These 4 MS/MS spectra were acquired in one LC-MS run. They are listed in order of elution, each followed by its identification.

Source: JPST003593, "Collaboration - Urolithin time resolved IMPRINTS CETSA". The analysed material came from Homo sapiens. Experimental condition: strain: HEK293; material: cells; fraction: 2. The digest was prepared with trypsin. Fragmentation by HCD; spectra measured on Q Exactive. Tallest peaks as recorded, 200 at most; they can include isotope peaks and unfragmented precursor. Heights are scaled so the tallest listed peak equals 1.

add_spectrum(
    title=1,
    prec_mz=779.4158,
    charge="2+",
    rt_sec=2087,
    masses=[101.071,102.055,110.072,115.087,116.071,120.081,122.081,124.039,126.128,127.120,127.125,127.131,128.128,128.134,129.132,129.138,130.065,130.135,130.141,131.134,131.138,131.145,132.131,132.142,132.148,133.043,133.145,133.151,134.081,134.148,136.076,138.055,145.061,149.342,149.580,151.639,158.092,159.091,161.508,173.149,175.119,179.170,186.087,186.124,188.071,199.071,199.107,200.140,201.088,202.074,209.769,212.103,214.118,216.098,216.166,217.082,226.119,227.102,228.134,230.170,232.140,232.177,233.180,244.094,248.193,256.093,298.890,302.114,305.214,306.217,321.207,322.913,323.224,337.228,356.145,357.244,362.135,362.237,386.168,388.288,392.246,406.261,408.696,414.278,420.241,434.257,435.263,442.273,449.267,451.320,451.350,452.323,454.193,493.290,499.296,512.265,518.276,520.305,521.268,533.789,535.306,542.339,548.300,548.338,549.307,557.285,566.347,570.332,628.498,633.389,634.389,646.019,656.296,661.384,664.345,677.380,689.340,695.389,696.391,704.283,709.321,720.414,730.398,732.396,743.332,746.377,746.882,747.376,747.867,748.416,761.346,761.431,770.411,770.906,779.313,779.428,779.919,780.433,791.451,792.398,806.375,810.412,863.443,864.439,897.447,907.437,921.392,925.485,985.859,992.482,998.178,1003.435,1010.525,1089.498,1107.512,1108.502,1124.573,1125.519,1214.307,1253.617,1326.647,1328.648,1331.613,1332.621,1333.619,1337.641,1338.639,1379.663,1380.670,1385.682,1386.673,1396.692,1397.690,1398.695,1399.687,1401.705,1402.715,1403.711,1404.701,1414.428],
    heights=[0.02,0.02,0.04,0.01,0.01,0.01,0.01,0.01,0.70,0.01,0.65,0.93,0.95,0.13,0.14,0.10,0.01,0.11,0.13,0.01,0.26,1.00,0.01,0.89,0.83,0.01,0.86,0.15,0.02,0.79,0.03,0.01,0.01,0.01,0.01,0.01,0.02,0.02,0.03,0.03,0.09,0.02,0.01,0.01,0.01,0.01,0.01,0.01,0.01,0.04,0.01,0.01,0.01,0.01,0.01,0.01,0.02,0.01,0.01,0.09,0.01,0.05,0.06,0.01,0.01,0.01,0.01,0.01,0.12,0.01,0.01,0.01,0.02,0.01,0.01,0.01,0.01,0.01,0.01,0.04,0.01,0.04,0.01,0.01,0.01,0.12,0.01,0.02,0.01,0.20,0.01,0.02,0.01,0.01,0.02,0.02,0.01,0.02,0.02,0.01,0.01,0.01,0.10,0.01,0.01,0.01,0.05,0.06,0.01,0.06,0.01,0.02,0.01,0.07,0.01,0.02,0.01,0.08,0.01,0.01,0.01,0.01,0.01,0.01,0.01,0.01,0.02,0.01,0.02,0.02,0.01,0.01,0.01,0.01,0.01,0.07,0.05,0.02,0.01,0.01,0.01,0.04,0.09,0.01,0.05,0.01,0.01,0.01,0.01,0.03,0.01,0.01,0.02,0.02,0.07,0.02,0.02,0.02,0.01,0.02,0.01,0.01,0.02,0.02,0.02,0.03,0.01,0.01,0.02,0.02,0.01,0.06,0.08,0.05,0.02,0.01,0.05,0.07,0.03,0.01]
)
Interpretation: [TMTpro]-ENLSDEDK[TMTpro] (0.99)
Error: -0.6 ppm
Explained intensity: 81%
Labelled peaks: tag reporter 131.145, tag reporter 128.128, tag reporter 127.131, tag reporter 132.142, tag reporter 133.145, tag reporter 132.148, tag reporter 134.148, tag reporter 126.128, tag reporter 127.125, tag reporter 131.138, y1 451.320, tag reporter 133.151, tag reporter 129.132, tag reporter 130.141, tag reporter 128.134, b1 434.257, intact tag 305.214, tag reporter 130.135, tag reporter 129.138, b2 548.300, b5 863.443, y3 695.389, b3 661.384, b7 1107.512, a3 633.389, y5 897.447, y2 566.347, y4 810.412, a1 406.261, b6 992.482, b4 748.416, y7 1124.573, a2 520.305, y3-H2O 677.380, y6 1010.525, Imm-E 102.055, b7-H2O 1089.498, y1 iso1 452.323, b5 iso1 864.439, y3 iso1 696.391, precursor-NH3++ 770.906, precursor-H2O++ 770.411, b2 iso1 549.307, b1 iso1 435.263, tag reporter 127.120, intact tag iso1 306.217, a3 iso1 634.389, y4-H2O 792.398, tag reporter 131.134, y2-H2O 548.338, b4-H2O 730.398

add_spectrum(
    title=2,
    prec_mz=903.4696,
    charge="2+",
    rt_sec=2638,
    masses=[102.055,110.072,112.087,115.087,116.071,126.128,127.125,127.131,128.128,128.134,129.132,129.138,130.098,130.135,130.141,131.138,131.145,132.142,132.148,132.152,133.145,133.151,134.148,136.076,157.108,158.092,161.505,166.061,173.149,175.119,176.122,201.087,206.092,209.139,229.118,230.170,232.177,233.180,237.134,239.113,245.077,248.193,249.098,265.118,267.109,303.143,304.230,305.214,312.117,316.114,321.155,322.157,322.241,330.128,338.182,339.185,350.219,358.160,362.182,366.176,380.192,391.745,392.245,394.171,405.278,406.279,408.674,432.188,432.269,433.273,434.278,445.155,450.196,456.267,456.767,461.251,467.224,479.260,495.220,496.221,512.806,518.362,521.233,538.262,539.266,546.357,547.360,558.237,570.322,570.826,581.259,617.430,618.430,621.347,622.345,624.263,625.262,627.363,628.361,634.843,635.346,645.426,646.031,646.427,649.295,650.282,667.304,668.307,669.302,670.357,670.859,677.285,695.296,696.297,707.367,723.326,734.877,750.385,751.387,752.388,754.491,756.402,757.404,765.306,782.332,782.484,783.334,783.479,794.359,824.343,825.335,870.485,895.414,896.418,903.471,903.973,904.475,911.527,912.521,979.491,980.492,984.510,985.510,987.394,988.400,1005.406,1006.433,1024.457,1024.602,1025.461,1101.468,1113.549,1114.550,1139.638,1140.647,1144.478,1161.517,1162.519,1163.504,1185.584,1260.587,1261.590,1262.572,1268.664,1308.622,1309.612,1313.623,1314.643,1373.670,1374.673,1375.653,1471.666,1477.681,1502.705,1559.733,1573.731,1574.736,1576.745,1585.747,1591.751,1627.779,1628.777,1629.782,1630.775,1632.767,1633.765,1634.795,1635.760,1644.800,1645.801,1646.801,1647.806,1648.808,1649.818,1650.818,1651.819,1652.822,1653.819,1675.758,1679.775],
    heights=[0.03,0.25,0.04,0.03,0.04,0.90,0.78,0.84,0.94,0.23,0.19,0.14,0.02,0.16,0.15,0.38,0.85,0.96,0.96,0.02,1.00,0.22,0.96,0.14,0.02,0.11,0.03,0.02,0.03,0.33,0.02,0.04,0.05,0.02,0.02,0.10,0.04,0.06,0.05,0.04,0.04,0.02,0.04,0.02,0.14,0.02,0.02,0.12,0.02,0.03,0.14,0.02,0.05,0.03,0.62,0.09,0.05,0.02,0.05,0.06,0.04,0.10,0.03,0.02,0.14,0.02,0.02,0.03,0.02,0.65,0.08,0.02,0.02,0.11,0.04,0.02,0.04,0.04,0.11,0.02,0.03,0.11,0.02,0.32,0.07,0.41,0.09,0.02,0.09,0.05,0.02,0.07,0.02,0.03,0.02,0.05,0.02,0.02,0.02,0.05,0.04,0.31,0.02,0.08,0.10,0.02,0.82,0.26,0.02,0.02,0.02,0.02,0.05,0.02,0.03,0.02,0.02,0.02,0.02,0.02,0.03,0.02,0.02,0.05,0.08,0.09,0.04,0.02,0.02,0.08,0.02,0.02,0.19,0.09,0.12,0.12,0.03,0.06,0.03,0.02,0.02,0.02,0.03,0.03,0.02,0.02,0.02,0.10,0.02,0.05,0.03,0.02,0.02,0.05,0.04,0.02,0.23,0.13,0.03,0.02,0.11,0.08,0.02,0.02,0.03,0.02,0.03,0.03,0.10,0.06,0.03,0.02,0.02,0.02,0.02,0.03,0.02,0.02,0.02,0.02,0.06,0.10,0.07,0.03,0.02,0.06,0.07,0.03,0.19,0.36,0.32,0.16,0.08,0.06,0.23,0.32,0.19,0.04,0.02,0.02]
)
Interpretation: [TMTpro]-QLVHELDEAEYR (0.99)
Error: -1.9 ppm
Explained intensity: 80%
Labelled peaks: tag reporter 133.145, tag reporter 132.142, tag reporter 134.148, tag reporter 132.148, tag reporter 128.128, tag reporter 126.128, tag reporter 131.145, tag reporter 127.131, y5 667.304, tag reporter 127.125, b1 433.273, y2 338.182, b2 546.357, tag reporter 131.138, y1 175.119, y4 538.262, b3 645.426, y5 iso1 668.307, Imm-H 110.072, tag reporter 128.134, y9 1161.517, tag reporter 133.151, tag reporter 129.132, y7 895.414, tag reporter 130.135, tag reporter 130.141, tag reporter 129.138, int(HE) 267.109, a1 405.278, Imm-Y 136.076, y2-NH3 321.155, y9 iso1 1162.519, intact tag 305.214, precursor++ iso1 903.973, precursor++ 903.471, int(HELD) 495.220, a2 518.362, y10 1260.587, y1-NH3 158.092, y5-H2O 649.295, y8 1024.457, y11 1373.670, b4 782.484, y2 iso1 339.185, y7 iso1 896.418, b7++ 570.322, b2 iso1 547.360, b1 iso1 434.278, b3 iso1 646.427, y10 iso1 1261.590, y6 782.332, a3 617.430, y4 iso1 539.266, y11 iso1 1374.673, int(VHE) 366.176, b5 911.527, b7 1139.638, int(HEL-H2O) 362.182, int(VH) 237.134, y8 iso1 1025.461, b8++ 634.843, int(LVH) 350.219, b7++ iso1 570.826, y6-NH3 765.306, Imm-R-NH3 112.087, int(DE) 245.077, int(LVHE) 479.260, int(HE-H2O) 249.098, b7 iso1 1140.647, y3 467.224, y6 iso1 783.334, int(HEL) 380.192, int(HE-CO) 239.113, b8++ iso1 635.346, int(EA) 201.087, a4 754.491, int(EAE) 330.128, int(DEA) 316.114, precursor++ iso2 904.475, Imm-E 102.055, b6++ 512.806, int(ELD) 358.160, b9++ 670.357, int(HELD) iso1 496.221, int(DEAE) 445.155, a1 iso1 406.279, b9++ iso1 670.859, y5-NH3 650.282, y1 iso1 176.122, b10++ 734.877, y1-H2O 157.108, y2-NH3 iso1 322.157, y4-NH3 521.233, y9++ 581.259, y3-NH3 450.196, int(LD) 229.118, b6 1024.602, tag reporter 132.152, a3 iso1 618.430, int(EAE-H2O) 312.117, int(VH-CO) 209.139

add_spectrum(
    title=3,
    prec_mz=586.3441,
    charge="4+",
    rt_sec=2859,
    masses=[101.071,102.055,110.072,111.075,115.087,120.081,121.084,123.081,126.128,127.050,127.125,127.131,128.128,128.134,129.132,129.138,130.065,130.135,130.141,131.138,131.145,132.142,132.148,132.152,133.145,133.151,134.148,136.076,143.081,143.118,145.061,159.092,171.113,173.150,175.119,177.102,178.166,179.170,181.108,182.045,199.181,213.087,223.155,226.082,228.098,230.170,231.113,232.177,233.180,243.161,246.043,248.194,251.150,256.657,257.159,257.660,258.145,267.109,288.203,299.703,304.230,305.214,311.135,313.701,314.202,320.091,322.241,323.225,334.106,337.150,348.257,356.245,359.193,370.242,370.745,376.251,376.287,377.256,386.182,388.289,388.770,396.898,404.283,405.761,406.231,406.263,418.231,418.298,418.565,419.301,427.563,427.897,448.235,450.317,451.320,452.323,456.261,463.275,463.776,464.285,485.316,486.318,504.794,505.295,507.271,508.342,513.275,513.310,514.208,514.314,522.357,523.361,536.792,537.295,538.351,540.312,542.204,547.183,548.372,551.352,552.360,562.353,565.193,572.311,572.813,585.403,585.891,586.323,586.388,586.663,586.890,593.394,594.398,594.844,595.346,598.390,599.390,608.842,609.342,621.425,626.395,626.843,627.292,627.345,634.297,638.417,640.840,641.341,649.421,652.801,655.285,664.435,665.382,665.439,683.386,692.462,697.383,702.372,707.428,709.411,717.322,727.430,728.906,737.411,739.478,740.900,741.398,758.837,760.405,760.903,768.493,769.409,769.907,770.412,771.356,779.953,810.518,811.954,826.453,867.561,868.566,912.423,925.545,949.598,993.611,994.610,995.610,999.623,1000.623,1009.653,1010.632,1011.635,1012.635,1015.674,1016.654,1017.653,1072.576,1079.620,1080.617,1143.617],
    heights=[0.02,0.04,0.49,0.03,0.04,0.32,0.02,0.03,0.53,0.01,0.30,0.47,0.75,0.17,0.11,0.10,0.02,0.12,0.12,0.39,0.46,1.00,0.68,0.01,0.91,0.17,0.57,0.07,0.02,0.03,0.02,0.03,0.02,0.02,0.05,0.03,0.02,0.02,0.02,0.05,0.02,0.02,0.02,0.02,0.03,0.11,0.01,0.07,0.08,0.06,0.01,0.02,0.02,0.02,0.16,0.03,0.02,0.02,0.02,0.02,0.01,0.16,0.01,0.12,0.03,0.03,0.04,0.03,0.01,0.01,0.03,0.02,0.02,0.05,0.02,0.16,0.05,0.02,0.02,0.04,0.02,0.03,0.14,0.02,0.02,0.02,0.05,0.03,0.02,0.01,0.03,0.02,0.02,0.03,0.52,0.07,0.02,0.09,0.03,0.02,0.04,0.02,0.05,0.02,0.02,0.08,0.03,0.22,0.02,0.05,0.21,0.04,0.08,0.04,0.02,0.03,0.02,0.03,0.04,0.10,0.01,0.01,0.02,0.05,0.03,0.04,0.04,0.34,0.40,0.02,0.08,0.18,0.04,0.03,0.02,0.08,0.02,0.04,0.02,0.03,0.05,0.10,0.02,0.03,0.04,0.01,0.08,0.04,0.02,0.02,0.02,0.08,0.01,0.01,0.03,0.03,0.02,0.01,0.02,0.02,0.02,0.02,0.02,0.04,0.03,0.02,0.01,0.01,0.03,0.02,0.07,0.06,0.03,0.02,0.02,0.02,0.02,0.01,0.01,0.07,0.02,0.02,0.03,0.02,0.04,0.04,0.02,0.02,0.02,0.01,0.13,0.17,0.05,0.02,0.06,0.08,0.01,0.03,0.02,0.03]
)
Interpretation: [TMTpro]-AHLLADM[Oxidation]AHISGLVAAK[TMTpro] (0.99)
Error: +1.5 ppm
Explained intensity: 68%
Labelled peaks: tag reporter 132.142, tag reporter 133.145, tag reporter 128.128, tag reporter 132.148, tag reporter 134.148, tag reporter 126.128, y1 451.320, Imm-H 110.072, tag reporter 127.131, tag reporter 131.145, tag reporter 131.138, tag reporter 127.125, b2 513.310, y2 522.357, y3 593.394, tag reporter 128.134, tag reporter 133.151, b2++ 257.159, intact tag 305.214, b1 376.251, b3++ 313.701, tag reporter 130.135, tag reporter 130.141, tag reporter 129.132, tag reporter 129.138, b6++ 463.275, b9++ 640.840, b7++ 536.792, y1 iso1 452.323, b12++ 769.409, b3 626.395, b2 iso1 514.314, b8++ 572.311, b4++ 370.242, y2 iso1 523.361, int(AA-CO) 115.087, a2 485.316, y3 iso1 594.398, b7++ iso1 537.295, b9++ iso1 641.341, y4 692.462, int(GL-CO) 143.118, b8 1143.617, b6++ iso1 463.776, b9+++ 427.563, b8-CH4SO 1079.620, a1 348.257, b12-H2O++ 760.405, b6 925.545, b12+++ 513.275, b2++ iso1 257.660, b8++ iso1 572.813, b12++ iso1 769.907, b4 739.478, Imm-H iso1 111.075, b3++ iso1 314.202, b5++ 405.761, int(HL-CO) 223.155, int(HL) 251.150, b5 810.518, int(ISG) 258.145, b12++ iso2 770.412, b12-H2O++ iso1 760.903, int(AA) 143.081, b11++ 740.900, b9+++ iso1 427.897, b4++ iso1 370.745, int(SG) 145.061, y11++ 709.411, int(GL) 171.113, b1 iso1 377.256, a2 iso1 486.318, b8-CH4SO iso1 1080.617, b10++ 697.383, y7 949.598, int(SG-H2O) 127.050, tag reporter 132.152, b11++ iso1 741.398, b7 1072.576, int(ADM[Oxidation]) 334.106

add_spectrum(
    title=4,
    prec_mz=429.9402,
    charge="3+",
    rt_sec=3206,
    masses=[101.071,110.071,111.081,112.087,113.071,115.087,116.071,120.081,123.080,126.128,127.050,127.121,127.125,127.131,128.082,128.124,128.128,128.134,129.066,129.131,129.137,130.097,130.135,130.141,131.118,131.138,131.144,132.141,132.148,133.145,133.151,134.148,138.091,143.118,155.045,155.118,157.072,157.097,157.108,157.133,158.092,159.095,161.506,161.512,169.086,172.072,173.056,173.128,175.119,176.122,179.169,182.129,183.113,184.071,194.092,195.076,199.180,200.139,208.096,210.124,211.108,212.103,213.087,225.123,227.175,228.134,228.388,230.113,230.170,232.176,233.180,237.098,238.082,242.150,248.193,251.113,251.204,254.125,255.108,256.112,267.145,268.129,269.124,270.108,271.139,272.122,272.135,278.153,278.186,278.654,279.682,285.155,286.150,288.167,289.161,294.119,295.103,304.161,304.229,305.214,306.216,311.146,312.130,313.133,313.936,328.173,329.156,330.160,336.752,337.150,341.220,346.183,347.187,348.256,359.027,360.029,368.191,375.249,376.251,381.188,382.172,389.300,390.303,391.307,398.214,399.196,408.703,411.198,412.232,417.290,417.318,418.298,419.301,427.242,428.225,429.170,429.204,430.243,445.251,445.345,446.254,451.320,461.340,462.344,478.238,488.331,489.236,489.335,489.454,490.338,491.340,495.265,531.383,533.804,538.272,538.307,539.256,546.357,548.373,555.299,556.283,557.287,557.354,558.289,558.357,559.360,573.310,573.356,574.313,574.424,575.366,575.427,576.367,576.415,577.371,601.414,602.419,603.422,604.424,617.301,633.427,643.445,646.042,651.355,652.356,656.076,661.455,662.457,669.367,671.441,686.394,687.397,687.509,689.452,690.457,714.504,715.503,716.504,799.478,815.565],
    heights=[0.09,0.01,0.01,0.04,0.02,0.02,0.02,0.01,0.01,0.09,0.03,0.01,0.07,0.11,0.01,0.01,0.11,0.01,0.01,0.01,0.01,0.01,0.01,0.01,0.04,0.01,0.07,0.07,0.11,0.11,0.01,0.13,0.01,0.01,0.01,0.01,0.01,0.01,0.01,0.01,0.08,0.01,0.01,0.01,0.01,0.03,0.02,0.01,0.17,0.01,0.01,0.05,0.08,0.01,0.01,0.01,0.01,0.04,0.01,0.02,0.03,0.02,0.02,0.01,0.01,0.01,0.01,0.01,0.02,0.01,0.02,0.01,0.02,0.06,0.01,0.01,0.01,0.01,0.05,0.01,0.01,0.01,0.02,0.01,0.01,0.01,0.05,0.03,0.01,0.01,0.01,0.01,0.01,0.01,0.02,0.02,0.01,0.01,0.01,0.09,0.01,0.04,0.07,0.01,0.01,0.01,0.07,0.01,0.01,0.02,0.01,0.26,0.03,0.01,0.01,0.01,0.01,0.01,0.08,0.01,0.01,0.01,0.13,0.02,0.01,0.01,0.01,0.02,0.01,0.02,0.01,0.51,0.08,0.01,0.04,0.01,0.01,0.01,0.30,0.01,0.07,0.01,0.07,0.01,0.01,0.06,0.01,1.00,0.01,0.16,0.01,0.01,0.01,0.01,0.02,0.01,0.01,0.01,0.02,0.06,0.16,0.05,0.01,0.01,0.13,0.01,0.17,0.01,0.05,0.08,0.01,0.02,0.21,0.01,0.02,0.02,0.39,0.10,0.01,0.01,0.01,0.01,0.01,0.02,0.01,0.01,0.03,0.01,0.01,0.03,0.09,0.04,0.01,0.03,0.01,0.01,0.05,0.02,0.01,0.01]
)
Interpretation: [TMTpro]-LAILQVGNR (0.99)
Error: -0.6 ppm
Explained intensity: 73%
Labelled peaks: b2 489.335, b1 418.298, b3 602.419, y4 445.251, y3 346.183, y5 573.310, y1 175.119, b2 iso1 490.338, y5-NH3 556.283, a1 390.303, tag reporter 134.148, tag reporter 128.128, tag reporter 133.145, tag reporter 127.131, tag reporter 132.148, b3 iso1 603.422, intact tag 305.214, tag reporter 126.128, Imm-Q 101.071, y6 686.394, a3 574.424, b1 iso1 419.301, y1-NH3 158.092, tag reporter 127.125, tag reporter 132.141, tag reporter 131.144, y4 iso1 446.254, a2 461.340, y3-NH3 329.156, int(LQ) 242.150, y2-NH3 272.135, y5 iso1 574.313, y5-NH3 iso1 557.287, b4 715.503, int(QV-CO) 200.139, Imm-R-NH3 112.087, y6 iso1 687.397, y4-NH3 428.225, int(GN) 172.072, y3 iso1 347.187, y2 289.161, a3 iso1 575.427, a1 iso1 391.307, b4 iso1 716.504, int(IL-CO) 199.180, y3-NH3 iso1 330.160, a2 iso1 462.344, tag reporter 133.151, tag reporter 129.131, tag reporter 131.138, b3 iso2 604.424, int(VGN) 271.139, b2 iso2 491.340, y6-NH3 669.367, y1 iso1 176.122, tag reporter 128.134, int(VG) 157.097, intact tag iso1 306.216, int(QV) 228.134, y5-NH3 iso2 558.289, tag reporter 130.141, y1-NH3 iso1 159.095, tag reporter 129.137, tag reporter 130.135, y1-H2O 157.108, int(IL) 227.175, a4 687.509, int(LQV) 341.220, tag reporter 127.121, int(QVGN) 399.196, y7 799.478, y4-H2O 427.242, int(QVG) 285.155, y3-H2O 328.173, tag reporter 128.124